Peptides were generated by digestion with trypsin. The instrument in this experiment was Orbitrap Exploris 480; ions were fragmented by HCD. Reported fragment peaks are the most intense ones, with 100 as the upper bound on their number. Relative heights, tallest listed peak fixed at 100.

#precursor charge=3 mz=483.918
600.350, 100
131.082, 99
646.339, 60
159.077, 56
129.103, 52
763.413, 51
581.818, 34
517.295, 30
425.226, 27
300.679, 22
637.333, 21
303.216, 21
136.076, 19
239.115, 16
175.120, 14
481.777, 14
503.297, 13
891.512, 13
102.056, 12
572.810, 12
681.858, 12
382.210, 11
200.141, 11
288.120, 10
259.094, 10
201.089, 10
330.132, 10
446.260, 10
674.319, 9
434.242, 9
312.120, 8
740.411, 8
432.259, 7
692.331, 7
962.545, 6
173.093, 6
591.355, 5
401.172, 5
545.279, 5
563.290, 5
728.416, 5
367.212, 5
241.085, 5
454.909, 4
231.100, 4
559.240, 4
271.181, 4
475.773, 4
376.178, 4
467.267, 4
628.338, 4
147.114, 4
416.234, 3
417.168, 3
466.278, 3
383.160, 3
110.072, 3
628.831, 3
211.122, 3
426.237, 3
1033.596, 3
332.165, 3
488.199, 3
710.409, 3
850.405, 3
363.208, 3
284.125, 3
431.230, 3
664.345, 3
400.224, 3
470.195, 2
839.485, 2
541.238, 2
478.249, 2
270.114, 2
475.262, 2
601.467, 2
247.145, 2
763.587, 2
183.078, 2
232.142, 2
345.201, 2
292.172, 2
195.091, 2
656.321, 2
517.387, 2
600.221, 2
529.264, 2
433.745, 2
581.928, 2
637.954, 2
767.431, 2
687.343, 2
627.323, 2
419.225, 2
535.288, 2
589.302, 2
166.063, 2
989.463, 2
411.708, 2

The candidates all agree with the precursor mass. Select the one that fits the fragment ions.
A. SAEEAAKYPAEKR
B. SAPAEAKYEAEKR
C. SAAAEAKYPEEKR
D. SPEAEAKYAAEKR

Which one? A, SAEEAAKYPAEKR. Matching b and y ions: 22 for A, 7 for B, 7 for C and 5 for D.

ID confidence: secure
Annotation: [(175.12, "y1"), (303.22, "y2"), (432.26, "y3"), (503.30, "y4"), (600.35, "y5"), (300.68, "y5++"), (763.41, "y6"), (382.21, "y6++"), (891.51, "y7"), (446.26, "y7++"), (962.55, "y8"), (481.78, "y8++"), (517.30, "y9++"), (581.82, "y10++"), (646.34, "y11++"), (431.23, "y11+++"), (681.86, "y12++"), (454.91, "y12+++"), (159.08, "b2"), (288.12, "b3"), (417.17, "b4"), (488.20, "b5"), (559.24, "b6"), (850.41, "b8"), (572.81, "y10-H2O++"), (637.33, "y11-H2O++"), (270.11, "b3-H2O"), (470.20, "b5-H2O"), (131.08, "a2"), (173.09, "internal AE-CO"), (183.08, "internal AE-H2O"), (200.14, "internal AK"), (201.09, "internal AE"), (231.10, "internal EE-CO"), (241.09, "internal EE-H2O"), (259.09, "internal EE"), (312.12, "internal AEE-H2O"), (330.13, "internal AEE"), (332.17, "internal YPA"), (400.22, "internal EAAK"), (401.17, "internal AEEA"), (426.24, "internal PAEK"), (434.24, "internal AAKY"), (102.06, "imm. E"), (136.08, "imm. Y")]